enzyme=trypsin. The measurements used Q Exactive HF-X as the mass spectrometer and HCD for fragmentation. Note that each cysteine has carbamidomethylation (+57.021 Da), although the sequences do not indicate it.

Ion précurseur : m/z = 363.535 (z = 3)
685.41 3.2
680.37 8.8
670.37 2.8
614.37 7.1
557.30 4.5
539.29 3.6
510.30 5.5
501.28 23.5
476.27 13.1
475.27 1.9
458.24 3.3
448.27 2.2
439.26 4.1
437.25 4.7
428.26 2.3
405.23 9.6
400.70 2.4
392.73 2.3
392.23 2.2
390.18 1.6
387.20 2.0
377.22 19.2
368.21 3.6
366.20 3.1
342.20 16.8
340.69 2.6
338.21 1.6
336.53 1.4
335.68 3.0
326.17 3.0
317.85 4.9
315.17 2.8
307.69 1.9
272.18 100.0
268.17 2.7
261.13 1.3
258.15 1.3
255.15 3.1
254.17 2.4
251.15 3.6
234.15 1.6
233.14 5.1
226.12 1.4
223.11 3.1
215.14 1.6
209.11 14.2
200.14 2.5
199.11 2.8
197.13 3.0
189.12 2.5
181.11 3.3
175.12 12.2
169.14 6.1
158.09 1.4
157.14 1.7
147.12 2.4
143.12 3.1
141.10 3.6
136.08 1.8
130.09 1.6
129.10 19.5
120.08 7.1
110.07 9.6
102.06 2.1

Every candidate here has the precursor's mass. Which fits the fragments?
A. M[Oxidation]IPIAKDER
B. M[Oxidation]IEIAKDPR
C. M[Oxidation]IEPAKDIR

The answer is M[Oxidation]IEIAKDPR, option B. The counts of b and y ions that match are 3 for A, 6 for B and 3 for C.

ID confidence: 0.98
Peak annotations: imm E at 102.06; y1-NH3 at 158.09; y1 at 175.12; b2-CH4SO at 197.13; a2 at 233.14; y2-H2O at 254.17; y2-NH3 at 255.15; y4(2+) at 258.15; b2 at 261.13; y2 at 272.18; internal AKD at 315.17; b3-CH4SO at 326.17; precursor-CH4SO(3+) at 342.20; y3 at 387.20; b3 at 390.18; b7-NH3(2+) at 400.70; internal IAKD at 428.26; b4-CH4SO at 439.26; b5-CH4SO at 510.30